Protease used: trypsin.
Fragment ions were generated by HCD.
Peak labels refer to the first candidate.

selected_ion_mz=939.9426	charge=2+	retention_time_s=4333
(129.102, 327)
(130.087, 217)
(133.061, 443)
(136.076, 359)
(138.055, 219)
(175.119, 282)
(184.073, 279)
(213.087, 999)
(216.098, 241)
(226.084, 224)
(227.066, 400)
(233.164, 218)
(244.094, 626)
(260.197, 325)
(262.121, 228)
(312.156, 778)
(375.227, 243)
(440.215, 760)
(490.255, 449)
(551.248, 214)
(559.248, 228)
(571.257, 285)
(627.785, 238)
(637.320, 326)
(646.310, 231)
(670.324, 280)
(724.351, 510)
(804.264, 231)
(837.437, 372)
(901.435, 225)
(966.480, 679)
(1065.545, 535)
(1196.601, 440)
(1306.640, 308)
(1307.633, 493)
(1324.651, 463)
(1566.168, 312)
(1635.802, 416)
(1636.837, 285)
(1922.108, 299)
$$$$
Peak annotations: 260.197 [y2+ +LK], 375.227 [y3+ +D], 490.255 [y4+ +D], 637.320 [y5+ +F], 724.351 [y6+ +S], 837.437 [y7+ +L], 966.480 [y8+ +E], 1065.545 [y9+ +V], 1196.601 [y10+ +M], 1324.651 [y11+ +Q], 1635.802 [y14+ +PDV], 244.094 [b2+ +DQ], 129.102 [y1-H2O+], 130.087 [y1-NH3+], 1306.640 [y11-H2O+], 1307.633 [y11-NH3+], 226.084 [b2-H2O+], 227.066 [b2-NH3+], 216.098 [a2+], 213.087 [internal-PD], 312.156 [internal-PDV], 440.215 [internal-QPDV], 571.257 [internal-PDVQM], 670.324 [internal-PDVQMV]
Call: DQPDVQMVELSFDDLK - 0.99
Modified residues: none
Theoretical neutral mass: 1877.8717 Da
Error: -0.6 ppm
Share of listed intensity explained: 71%
Backbone bonds with an ion: 11 of 15
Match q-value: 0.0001